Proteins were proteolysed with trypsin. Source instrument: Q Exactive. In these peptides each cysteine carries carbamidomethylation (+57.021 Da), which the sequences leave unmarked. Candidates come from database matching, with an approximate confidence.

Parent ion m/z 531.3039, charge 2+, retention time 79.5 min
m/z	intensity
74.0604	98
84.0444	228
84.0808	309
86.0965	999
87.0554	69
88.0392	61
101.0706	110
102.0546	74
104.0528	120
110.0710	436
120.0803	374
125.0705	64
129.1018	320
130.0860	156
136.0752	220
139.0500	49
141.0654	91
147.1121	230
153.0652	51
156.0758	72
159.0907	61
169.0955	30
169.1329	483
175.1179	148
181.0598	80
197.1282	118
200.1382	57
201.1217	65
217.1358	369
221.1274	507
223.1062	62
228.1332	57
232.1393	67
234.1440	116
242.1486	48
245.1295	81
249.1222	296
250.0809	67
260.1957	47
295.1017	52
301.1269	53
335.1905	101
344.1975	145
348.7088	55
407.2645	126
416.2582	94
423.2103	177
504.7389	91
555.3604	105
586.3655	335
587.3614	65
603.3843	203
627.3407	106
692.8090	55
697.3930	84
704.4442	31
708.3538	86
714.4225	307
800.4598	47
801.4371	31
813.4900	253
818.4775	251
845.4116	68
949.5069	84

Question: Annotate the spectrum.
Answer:
175.1179	y1
232.1393	y2
416.2582	y4
586.3655	y6
714.4225	y7
813.4900	y8
249.1222	b2
697.3930	y7-NH3
74.0604	a1
221.1274	a2
242.1486	internal GLA
84.0444	imm. Q-NH3
86.0965	imm. L/I
101.0706	imm. Q
120.0803	imm. F

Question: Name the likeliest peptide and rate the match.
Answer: TFVQGLAIGR
Confidence: good, 90%
Next best: n/a

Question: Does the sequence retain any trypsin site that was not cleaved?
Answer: Zero.

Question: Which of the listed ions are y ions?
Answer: y1, y2, y4, y6, y7 and y8.

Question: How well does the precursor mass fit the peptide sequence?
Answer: The theoretical value, m/z 531.3087, yields a relative error of -9.1 ppm.

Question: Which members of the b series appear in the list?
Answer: b2.